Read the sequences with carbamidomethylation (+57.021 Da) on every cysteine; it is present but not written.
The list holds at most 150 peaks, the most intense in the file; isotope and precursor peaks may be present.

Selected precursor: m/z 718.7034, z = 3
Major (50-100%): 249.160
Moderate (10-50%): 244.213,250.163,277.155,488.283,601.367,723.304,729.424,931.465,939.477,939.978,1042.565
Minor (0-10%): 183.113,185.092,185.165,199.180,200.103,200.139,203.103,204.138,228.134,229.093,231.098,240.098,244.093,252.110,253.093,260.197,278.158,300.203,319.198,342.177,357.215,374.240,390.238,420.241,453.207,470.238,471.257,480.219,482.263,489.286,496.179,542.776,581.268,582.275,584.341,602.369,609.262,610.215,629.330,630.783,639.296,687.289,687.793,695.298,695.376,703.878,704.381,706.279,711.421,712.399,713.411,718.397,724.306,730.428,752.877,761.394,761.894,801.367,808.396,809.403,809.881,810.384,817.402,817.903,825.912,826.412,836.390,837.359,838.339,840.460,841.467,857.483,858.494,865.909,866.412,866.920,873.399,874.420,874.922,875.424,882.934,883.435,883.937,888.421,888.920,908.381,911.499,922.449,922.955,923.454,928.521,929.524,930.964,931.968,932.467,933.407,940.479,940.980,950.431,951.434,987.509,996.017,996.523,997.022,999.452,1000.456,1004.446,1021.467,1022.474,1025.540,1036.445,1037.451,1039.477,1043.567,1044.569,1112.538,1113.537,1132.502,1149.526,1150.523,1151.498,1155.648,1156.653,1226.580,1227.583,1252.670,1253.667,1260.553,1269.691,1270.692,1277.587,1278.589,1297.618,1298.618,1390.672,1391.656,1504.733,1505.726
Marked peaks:
260.197  y2
374.240  y3
488.283  y4
601.367  y5
729.424  y6
857.483  y7
928.521  y8
1042.565  y9
1155.648  y10
1269.691  y11
703.878  y12^2
761.394  y13^2
825.912  y14^2
882.934  y15^2
939.477  y16^2
996.017  y17^2
277.155  b2
390.238  b3
999.452  b8
1112.538  b9
1226.580  b10
1297.618  b11
357.215  y3-NH3
471.257  y4-NH3
584.341  y5-NH3
712.399  y6-NH3
840.460  y7-NH3
911.499  y8-NH3
1025.540  y9-NH3
1252.670  y11-NH3
752.877  y13-NH3^2
817.402  y14-NH3^2
874.420  y15-NH3^2
930.964  y16-NH3^2
987.509  y17-NH3^2
249.160  a2
200.103  int AQ
200.139  int IN-CO
228.134  int IN
229.093  int NN
244.093  int NE
252.110  int HN
253.093  int DH
342.177  int NLN
470.238  int QLNN
480.219  int DHNL
496.179  int NEDH
250.163  a2 13C
278.158  b2 13C
489.286  y4 13C
602.369  y5 13C
704.381  y12^2 13C
730.428  y6 13C
761.894  y13^2 13C
817.903  y14-NH3^2 13C
826.412  y14^2 13C
841.467  y7-NH3 13C
858.494  y7 13C
874.922  y15-NH3^2 13C
875.424  y15-NH3^2 13C2
883.435  y15^2 13C
883.937  y15^2 13C2
929.524  y8 13C
931.465  y16-NH3^2 13C
931.968  y16-NH3^2 13C2
932.467  y16-NH3^2 13C3
939.978  y16^2 13C
940.479  y16^2 13C2
940.980  y16^2 13C3
996.523  y17^2 13C
997.022  y17^2 13C2
1000.456  b8 13C
1043.567  y9 13C
1044.569  y9 13C2
1113.537  b9 13C
1156.653  y10 13C
1227.583  b10 13C
1253.667  y11-NH3 13C
1270.692  y11 13C
1298.618  b11 13C
Match: YIINEDHNLNAQQLNNIK (confident, 99%)
Modified residues: none | Molecular formula: C93H148N28O31 | Calculated monoisotopic mass: 2153.0865 Da | Precursor mass error: +0.9 ppm | Intensity explained: 69% | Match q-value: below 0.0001

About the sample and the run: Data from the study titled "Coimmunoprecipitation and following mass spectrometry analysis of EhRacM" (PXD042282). Taxonomy: Entamoeba histolytica HM-1:IMSS. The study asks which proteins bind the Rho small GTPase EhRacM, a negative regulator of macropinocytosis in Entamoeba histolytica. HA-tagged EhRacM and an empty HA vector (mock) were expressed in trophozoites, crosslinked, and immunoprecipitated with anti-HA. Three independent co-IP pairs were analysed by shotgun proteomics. Conditions of this sample: strain: HM-1:IMSS; material: trophozoites; genotype: empty vector (pEhEx-HA mock); treatment: DSP crosslinking; medium: BIS medium; extract: anti-HA co-immunoprecipitation eluate. Protein digestion was performed with trypsin. Source instrument: Orbitrap Fusion Lumos.